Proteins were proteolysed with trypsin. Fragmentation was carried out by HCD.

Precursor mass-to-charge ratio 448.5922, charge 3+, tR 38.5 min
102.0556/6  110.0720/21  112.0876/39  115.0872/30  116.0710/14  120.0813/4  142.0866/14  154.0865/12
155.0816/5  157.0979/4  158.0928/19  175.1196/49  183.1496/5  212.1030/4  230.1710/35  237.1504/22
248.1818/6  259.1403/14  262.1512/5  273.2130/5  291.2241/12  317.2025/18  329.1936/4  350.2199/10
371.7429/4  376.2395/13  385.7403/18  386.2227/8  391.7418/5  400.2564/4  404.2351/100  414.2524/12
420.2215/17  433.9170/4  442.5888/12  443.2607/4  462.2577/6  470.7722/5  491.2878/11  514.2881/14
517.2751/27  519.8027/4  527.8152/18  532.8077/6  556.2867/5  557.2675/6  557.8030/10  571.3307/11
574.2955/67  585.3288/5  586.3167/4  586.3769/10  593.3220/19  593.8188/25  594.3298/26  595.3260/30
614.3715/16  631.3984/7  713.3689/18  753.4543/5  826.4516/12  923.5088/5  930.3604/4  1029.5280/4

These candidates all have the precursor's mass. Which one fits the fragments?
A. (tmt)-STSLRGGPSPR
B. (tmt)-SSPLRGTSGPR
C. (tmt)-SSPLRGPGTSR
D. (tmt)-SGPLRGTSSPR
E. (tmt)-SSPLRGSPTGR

Answer: C ((tmt)-SSPLRGPGTSR).

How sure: 0.99
Assignments: 175.1196 (y1) | 262.1512 (y2) | 420.2215 (y4) | 517.2751 (y5) | 259.1403 (y5^2) | 574.2955 (y6) | 470.7722 (y9^2) | 514.2881 (y10^2) | 317.2025 (b1) | 404.2351 (b2) | 614.3715 (b4) | 385.7403 (b5^2) | 414.2524 (b6^2) | 491.2878 (b8^2) | 585.3288 (b10^2) | 158.0928 (y1-17) | 556.2867 (y6-18) | 557.2675 (y6-17) | 713.3689 (y7-17) | 826.4516 (y8-17) | 923.5088 (y9-17) | 462.2577 (y9-17^2) | 386.2227 (b2-18) | 753.4543 (b5-17) | 532.8077 (b9-18^2) | 376.2395 (a2) | 586.3769 (a4) | 442.5888 (precursor-18^3) | 155.0816 (int. GP) | 212.1030 (int. GPG) | 112.0876 (immonium R-17) | 230.1710 (intact tag)